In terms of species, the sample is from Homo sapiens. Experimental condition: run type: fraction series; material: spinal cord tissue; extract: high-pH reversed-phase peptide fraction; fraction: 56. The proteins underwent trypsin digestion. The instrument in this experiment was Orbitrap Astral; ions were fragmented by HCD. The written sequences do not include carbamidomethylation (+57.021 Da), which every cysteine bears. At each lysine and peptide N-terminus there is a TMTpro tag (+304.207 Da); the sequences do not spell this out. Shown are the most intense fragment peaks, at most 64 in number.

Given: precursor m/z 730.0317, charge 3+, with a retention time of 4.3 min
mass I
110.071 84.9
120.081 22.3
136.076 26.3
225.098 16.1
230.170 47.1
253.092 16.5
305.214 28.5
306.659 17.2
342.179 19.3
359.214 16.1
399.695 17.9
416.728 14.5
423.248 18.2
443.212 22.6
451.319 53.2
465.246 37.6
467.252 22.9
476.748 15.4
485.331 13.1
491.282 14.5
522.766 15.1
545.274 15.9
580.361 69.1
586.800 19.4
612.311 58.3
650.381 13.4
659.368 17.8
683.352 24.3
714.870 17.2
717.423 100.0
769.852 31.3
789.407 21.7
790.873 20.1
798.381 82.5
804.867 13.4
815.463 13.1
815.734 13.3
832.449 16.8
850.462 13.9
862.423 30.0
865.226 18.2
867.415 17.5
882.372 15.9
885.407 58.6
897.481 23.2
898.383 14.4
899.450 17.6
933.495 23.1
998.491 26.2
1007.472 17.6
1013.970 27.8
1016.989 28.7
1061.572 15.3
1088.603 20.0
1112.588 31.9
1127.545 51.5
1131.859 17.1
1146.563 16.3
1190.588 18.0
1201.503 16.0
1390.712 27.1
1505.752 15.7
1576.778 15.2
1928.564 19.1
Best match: CFADSLEQTN[Deamidated]HEK [0.99]
Chemical formula: C81[13C]14H148N20[15N]4O32S | Calculated mass: 2187.0763 Da | Precursor error: -1.4 ppm | Share of listed intensity explained: 58% | Bonds covered: 12 of 12 | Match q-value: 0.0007 | Source protein: Reticulon-4 (RTN4, Q9NQC3) | Observed mass: 2187.073 Da | Order not shown by the fragments: none
Annotated peaks:
- imm. H, 110.071
- imm. F, 120.081
- int(N[Deamidated]H-28), 225.098
- int(N[Deamidated]H), 253.092
- tag ion, 305.214
- y3^2+, 359.214
- y4^2+, 416.728
- y1, 451.319
- b1, 465.246
- y5^2+, 467.252
- y6-17^2+, 522.766
- y2, 580.361
- y7-18^2+, 586.800
- b2, 612.311
- b3, 683.352
- y3, 717.423
- b4, 798.381
- b11^2+, 804.867
- y4, 832.449
- y12^2+, 862.423
- b5, 885.407
- y5, 933.495
- b6, 998.491
- b7, 1127.545
- y7, 1190.588
- y9, 1390.712
- y10, 1505.752
- y11, 1576.778